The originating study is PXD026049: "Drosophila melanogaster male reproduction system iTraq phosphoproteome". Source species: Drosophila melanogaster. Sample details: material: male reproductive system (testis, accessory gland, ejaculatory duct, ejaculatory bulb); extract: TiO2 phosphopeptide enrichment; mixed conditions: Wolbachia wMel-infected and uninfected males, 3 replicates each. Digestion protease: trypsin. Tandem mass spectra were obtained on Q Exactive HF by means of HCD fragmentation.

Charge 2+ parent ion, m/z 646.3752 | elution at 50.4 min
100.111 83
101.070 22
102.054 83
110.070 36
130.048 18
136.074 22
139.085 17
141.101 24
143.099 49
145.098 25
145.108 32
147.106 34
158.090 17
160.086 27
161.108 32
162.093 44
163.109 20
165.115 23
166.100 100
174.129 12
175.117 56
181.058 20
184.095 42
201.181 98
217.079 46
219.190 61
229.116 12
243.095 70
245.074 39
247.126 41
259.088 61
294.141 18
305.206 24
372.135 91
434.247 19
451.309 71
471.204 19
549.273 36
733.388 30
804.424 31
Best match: (ac)-AEEVIGTVK(itraq8)
ID confidence: 0.95
Could also be: nothing close
Monoisotopic mass: 1290.7338 Da | Matched intensity: 21% | Bond coverage: 4 of 8 | From protein: Signal peptide peptidase (spp, A7KX19) | Location: 2-10 | Neutral mass: 1290.736 Da | Order taken from the database: A1-E2, I5-V8
Marked peaks:
102.054: imm(E)
243.095: b2
372.135: b3
451.309: y1
471.204: b4